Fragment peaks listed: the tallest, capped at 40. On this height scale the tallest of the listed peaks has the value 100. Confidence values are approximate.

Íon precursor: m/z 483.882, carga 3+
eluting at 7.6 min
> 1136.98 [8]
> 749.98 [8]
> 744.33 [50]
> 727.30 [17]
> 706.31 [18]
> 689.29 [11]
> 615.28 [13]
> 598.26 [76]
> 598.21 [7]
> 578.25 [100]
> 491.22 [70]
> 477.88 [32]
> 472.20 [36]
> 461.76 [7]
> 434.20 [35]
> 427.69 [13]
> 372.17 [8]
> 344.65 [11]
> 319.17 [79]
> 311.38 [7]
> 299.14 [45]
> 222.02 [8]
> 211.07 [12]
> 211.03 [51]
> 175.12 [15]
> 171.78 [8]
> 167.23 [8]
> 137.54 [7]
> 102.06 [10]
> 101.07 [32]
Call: QTRNDEQSGDGSR
Posterior probability: 99%
Mods: none
Calculated mass: 1448.6240 Da
Backbone bonds with an ion: 7 of 12
Source protein: Filaggrin (FLG, P20930)
Protein's organism: Homo sapiens
Precursor neutral mass: 1448.624 Da
Peak labels:
175.12 y1
319.17 y3
434.20 y4
491.22 y5
578.25 y6
706.31 y7
615.28 b5
744.33 b6
689.29 y7-NH3
344.65 y7-H2O²⁺
598.26 b5-NH3
299.14 b5-H2O²⁺
727.30 b6-NH3
427.69 b7-H2O²⁺
101.07 a1
477.88 prec-H2O³⁺
102.06 Imm-E

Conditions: Source organism: Homo sapiens. Sample conditions: material: stimulated saliva; extract: LysC and trypsin digest; method: nano-LC C18 reversed phase, Q Exactive HF, top12 DDA HCD. The protein sample was treated with trypsin for digestion. The fragments were produced by HCD.